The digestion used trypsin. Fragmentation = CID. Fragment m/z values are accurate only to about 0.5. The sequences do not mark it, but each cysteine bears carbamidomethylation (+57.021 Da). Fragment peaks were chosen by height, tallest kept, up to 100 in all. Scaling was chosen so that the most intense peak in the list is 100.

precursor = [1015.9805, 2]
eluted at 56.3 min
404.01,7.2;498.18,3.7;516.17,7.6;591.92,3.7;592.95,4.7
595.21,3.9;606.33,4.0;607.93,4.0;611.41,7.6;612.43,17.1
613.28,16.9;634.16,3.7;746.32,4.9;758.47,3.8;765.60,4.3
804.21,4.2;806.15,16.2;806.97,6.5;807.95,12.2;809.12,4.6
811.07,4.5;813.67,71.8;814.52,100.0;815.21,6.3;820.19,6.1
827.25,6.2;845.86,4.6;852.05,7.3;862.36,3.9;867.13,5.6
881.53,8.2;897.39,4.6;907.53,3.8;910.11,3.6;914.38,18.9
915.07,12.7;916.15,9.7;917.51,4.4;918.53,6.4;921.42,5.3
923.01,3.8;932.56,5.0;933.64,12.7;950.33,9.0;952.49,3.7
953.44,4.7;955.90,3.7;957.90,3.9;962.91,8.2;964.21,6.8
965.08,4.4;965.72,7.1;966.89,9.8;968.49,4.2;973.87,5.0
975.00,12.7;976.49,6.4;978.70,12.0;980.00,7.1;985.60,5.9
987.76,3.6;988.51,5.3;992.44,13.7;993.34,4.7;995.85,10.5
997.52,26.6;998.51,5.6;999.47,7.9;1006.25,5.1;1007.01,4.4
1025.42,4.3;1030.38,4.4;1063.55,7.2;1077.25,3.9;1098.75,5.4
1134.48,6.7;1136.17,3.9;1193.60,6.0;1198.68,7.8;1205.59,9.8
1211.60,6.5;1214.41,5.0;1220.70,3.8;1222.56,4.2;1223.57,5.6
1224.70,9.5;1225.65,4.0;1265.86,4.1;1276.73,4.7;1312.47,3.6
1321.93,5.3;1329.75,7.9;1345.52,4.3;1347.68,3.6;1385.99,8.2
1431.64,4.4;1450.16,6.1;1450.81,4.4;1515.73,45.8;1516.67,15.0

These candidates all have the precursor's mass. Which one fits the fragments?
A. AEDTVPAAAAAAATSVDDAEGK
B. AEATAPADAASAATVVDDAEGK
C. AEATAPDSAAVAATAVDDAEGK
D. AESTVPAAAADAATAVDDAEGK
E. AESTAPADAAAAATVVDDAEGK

Best fit: A
Per candidate, the matched b and y ions number 20 for A, 8 for B, 8 for C, 6 for D and 7 for E.

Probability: 0.99
Fragment annotation: y6 634.16, y9 921.42, y10 992.44, y11 1063.55, y12 1134.48, y13 1205.59, y14 1276.73, y15 1347.68, y17 1515.73, y18++ 807.95, b5 516.17, b10 897.39, b11 968.49, b14 1211.60, b5-H2O 498.18, b6-H2O 595.21, b11-H2O 950.33, b14-H2O 1193.60, y10 isotope 993.34, y17 isotope 1516.67